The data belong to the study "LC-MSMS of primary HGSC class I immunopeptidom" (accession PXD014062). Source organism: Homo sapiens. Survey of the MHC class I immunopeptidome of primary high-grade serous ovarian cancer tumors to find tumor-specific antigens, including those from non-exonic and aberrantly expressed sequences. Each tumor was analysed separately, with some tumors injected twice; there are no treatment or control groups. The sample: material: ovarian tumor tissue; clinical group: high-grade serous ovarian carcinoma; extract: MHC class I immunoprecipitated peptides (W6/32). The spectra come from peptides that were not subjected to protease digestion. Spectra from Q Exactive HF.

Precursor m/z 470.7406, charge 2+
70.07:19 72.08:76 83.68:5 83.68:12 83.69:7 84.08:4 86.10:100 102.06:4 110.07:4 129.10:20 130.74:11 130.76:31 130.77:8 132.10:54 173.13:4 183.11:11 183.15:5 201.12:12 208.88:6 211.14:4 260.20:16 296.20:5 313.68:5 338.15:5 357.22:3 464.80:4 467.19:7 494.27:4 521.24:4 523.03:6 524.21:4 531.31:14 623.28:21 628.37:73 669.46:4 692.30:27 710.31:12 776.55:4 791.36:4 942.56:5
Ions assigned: imm(V) at 72.08, imm(L/I) at 86.10, imm(E) at 102.06, imm(H) at 110.07, y1 at 132.10, b3 at 338.15, b4 at 467.19, b5 at 524.21, b6 at 623.28, b7-H2O at 692.30, b7 at 710.31, b8-H2O at 791.36
ID: AEHEGVSVL
Confidence in the match: near certain
Other contenders: none
Modifications: none
Calculated mass: 939.4662 Da
Precursor error: +0.5 ppm
Intensity explained: 51%
Cleavages seen: 6 of 8
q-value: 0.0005
Organism: Homo sapiens
Measured neutral mass: 939.467 Da